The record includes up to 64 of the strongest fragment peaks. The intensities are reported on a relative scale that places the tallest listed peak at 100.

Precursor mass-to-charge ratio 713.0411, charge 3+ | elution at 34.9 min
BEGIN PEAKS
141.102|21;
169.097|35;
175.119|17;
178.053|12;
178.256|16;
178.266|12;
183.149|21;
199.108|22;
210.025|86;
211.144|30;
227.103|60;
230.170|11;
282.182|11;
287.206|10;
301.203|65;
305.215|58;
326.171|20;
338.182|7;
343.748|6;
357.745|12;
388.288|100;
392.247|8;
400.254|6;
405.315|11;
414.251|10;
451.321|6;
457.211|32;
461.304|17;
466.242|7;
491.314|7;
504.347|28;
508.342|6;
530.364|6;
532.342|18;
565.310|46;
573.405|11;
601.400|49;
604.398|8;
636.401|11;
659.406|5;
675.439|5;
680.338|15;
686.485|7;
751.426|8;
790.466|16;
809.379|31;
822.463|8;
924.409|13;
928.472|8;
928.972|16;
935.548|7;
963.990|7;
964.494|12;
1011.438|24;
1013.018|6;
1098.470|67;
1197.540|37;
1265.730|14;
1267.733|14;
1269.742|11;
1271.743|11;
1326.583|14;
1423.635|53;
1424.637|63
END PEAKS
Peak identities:
175.119,y1 +R
338.182,y2 +Y
466.242,y3 +Q
565.310,y4 +V
680.338,y5 +D
809.379,y6 +E
924.409,y7 +D
1011.438,y8 +S
1098.470,y9 +S
1197.540,y10 +V
1326.583,y11 +E
1423.635,y12 +P
928.472,y13++ +K[+304.2071]
963.990,y14++ +A
211.144,b2 +LP
282.182,b3 +A
357.745,b4++ +K[+304.2071]
183.149,a2
326.171,internal-PEV
601.400,internal-PAK[+304.2071]
659.406,internal-K[+304.2071]PE
305.215,cleaved tag
928.972,y13++ iso1
964.494,y14++ iso1
1424.637,y12 iso1
Best hit: LPAK[+304.2071]PEVSSDEDVQYR
Assignment confidence: near certain, 99%
Modified residues: a TMTpro tag on K4
Theoretical neutral mass: 2136.1024 Da
Share of listed intensity explained: 46%
Cleavages seen: 14 of 15
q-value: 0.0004
Protein's organism: Mus musculus
Neutral mass: 2136.101 Da

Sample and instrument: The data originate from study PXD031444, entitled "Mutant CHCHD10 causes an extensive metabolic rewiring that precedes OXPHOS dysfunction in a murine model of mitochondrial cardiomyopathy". Sample from Mus musculus. Sample details: material: heart. Peptides were produced with trypsin as the protease. Mass spectrometer: Orbitrap Fusion Lumos. Fragmentation method: HCD.